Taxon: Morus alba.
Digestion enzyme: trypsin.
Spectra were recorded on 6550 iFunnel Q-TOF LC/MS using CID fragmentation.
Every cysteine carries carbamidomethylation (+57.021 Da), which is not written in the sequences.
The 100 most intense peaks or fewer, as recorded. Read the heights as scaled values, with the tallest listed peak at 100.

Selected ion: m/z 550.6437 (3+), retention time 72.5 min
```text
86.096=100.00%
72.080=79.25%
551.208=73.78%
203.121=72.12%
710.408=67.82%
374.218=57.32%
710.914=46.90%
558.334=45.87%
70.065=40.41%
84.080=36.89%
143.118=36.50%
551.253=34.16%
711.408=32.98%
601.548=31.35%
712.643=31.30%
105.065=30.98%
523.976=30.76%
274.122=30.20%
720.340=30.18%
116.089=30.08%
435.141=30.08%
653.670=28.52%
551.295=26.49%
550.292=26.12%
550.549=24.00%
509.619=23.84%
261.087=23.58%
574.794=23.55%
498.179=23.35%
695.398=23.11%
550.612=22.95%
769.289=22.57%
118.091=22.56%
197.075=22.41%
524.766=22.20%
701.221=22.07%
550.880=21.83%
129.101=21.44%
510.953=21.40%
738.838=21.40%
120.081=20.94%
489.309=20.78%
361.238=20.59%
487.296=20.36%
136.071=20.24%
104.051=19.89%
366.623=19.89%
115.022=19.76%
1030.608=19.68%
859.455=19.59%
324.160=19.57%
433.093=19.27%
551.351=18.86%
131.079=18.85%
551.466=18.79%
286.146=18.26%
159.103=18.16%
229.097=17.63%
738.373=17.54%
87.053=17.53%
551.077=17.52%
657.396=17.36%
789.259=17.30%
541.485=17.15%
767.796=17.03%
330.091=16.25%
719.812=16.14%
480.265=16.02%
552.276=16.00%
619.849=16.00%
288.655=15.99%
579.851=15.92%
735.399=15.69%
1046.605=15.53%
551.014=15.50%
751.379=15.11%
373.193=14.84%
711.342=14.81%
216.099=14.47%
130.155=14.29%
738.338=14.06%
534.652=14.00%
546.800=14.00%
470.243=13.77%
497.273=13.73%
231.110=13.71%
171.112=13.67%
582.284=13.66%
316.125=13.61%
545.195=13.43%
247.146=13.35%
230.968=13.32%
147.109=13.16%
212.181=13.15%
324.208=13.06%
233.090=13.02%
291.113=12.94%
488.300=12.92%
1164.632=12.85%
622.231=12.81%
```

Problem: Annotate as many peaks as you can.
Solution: 374.22 is y(3) +AQR, 487.30 is y(4) +L, 558.33 is y(5) +A, 657.40 is y(6) +V, 1030.61 is y(9) +PLY, 579.85 is y(10)²⁺ +K, 710.41 is y(12)²⁺ +FN, 497.27 is b(8)²⁺, 546.80 is b(9)²⁺ +V, 286.15 is y(2)-NH3, 203.12 is a(2), 70.07 is immonium P, 72.08 is immonium V, 84.08 is immonium K-NH3, 86.10 is immonium L/I, 104.05 is immonium M, 120.08 is immonium F, 488.30 is y(4) M+1, 710.91 is y(12)²⁺ M+1

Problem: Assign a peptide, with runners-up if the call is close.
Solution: MVFNKPLYVALAQR
Reliability: 0.99

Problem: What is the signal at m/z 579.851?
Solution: The ion y(10)²⁺ accounts for m/z 579.851: the last 10 residues (KPLYVALAQR), charge 2+.